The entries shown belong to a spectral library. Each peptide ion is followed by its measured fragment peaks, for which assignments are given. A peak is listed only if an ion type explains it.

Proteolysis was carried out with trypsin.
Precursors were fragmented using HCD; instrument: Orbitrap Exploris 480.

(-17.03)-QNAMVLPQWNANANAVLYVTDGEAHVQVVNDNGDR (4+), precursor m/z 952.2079
110.071 7 Imm-H
136.075 33 Imm-Y
159.092 7 Imm-W
175.119 16 y1+
226.118 36 int. PQ
249.160 16 int. LY-CO
277.155 16 int. LY
297.119 43 b3+
412.198 8 int. PQW
428.159 100 b4+
461.206 14 y4+
499.233 32 a5+
526.240 11 int. PQWN
527.228 95 b5+
597.278 10 int. PQWNA
640.308 18 b6+
690.281 10 y6+
711.320 8 int. PQWNAN
755.355 23 y14++
789.345 15 y7+
863.394 36 y16++
888.419 8 y8+
912.926 25 y17++
994.456 35 y18++
1016.473 24 y9+
1051.001 36 y19++
1056.174 21 y29+++
1093.866 11 y30+++
1100.528 11 y20++
1101.034 18 y20++ iso1
1115.543 20 y10+
1193.080 15 y22++
1228.591 6 y23++
1252.600 10 y11+
1285.612 9 y24++
1321.129 7 y25++
1323.638 6 y12+
1471.205 10 y27++
1509.699 11 y14+
Chance of being right: 99%

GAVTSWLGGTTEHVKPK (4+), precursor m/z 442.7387
110.071 98 Imm-H
129.066 53 b2+
129.102 56 y1-H2O+
130.086 14 y1-NH3+
147.112 26 y1+
159.091 62 Imm-W
226.154 31 y2-H2O+
244.165 100 y2+
311.171 47 b4-H2O+
366.177 18 int. EHV
372.262 18 y3+
419.742 17 y7++
498.775 13 y9++
518.283 25 y10-H2O++
527.287 95 y10++
583.828 16 y11++
608.389 20 y5+
1053.568 12 y10+
Chance of being right: 99%

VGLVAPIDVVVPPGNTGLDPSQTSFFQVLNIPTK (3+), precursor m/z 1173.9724
120.081 7 Imm-F
147.113 8 y1+
228.134 6 int. QV
248.160 9 y2+
270.181 13 b3+
326.171 12 int. PID
327.203 6 y3-H2O+
341.217 17 int. QVL
345.213 100 y3+
366.176 7 int. PPGN
369.249 7 b4+
395.265 7 int. VVVP
397.208 5 int. APID
412.291 7 a5+
425.238 25 int. PIDV
440.287 11 b5+
458.296 13 y4+
467.223 5 int. PPGNT
524.306 34 int. PIDVV
572.342 10 y5+
623.375 27 int. PIDVVV
685.425 17 y6+
747.436 5 b8-H2O+
765.451 11 b8+
784.492 6 y7+
845.448 7 y15-NH3++
853.961 11 y15++
864.515 25 b9+
912.551 7 y8+
963.585 35 b10+
1059.617 10 y9+
1062.651 21 b11+
1220.631 7 y23-H2O++
1229.632 80 y23++
1293.720 10 y11+
1394.771 11 y12+
1706.908 25 y15+
1821.942 6 y16+
Chance of being right: 99%

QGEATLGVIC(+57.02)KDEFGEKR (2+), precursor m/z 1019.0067
143.118 3 int. LG-CO
171.112 3 int. LG
175.118 10 y1+
186.087 3 b2+
298.103 4 b3-NH3+
303.214 8 y2+
315.129 4 b3+
368.156 2 b4-H2O+
386.166 3 b4+
469.203 3 b5-H2O+
470.186 6 b5-NH3+
489.277 2 y4+
582.284 4 b6-H2O+
583.275 2 b6-NH3+
636.344 4 y5+
639.307 3 b7-H2O+
640.295 4 b7-NH3+
657.317 3 b7+
719.360 5 y12++
739.363 3 b8-NH3+
756.384 3 b8+
765.389 11 y6+
775.903 5 y13++
826.427 5 y14++
861.944 7 y15++
869.469 3 b9+
880.416 6 y7+
926.466 2 y16++
954.978 4 y17++
1008.505 6 y8+
1010.000 42 parent-H2O++
1010.495 100 parent-NH3++
1168.539 20 y9+
1272.624 2 b12+
1281.622 27 y10+
1380.683 8 y11+
1437.714 36 y12+
1550.790 11 y13+
1651.841 6 y14+
1722.864 3 y15+
Chance of being right: 99%

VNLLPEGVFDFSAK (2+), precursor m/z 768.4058
120.081 2 Imm-F
129.102 2 y1-H2O+
147.112 1 y1+
186.123 2 a2+
197.092 5 b2-NH3+
199.107 2 int. PE-CO
199.180 2 int. LL-CO
200.139 3 y2-H2O+
214.118 91 b2+
218.150 1 y2+
227.102 3 int. PE
227.175 1 int. LL
228.134 3 int. NL
284.123 3 int. PEG
299.207 3 a3+
305.181 2 y3+
309.191 2 b3-H2O+
327.202 68 b3+
341.218 4 int. NLL
383.192 4 int. PEGV
412.291 3 a4+
440.286 3 b4+
452.249 8 y4+
530.261 2 int. PEGVF
548.768 10 y10++
567.276 5 y5+
605.309 1 y11++
645.287 8 int. PEGVFD
714.346 8 y6+
813.411 2 y7+
870.433 11 y8+
981.467 1 y9-H2O+
999.476 6 y9+
1078.518 5 y10-H2O+
1096.528 100 y10+
1209.612 9 y11+
1322.698 4 y12+
Chance of being right: 99%

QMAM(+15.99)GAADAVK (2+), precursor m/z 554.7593
129.102 54 y1-H2O+
130.086 48 y1-NH3+
147.113 75 y1+
219.080 11 int. AM(+15.99)
232.111 31 a2+
242.096 15 b2-H2O+
243.080 10 b2-NH3+
246.181 19 y2+
258.108 10 int. AAD
260.106 17 b2+
314.117 37 b3-NH3+
317.218 28 y3+
331.143 12 b3+
357.692 22 y8-CH4SO++
389.691 16 y8++
393.211 12 y9-CH4SO++
425.210 9 y9++
432.244 14 y4+
461.151 9 b4-NH3+
503.282 26 y5+
518.172 11 b5-NH3+
545.754 72 parent-H2O++
574.319 19 y6+
631.340 100 y7+
714.374 20 y8-CH4SO+
774.290 27 b8-H2O+
778.376 25 y8+
785.414 45 y9-CH4SO+
845.329 37 b9-H2O+
849.411 42 y9+
944.398 12 b10-H2O+
980.461 9 y10+
Chance of being right: 99%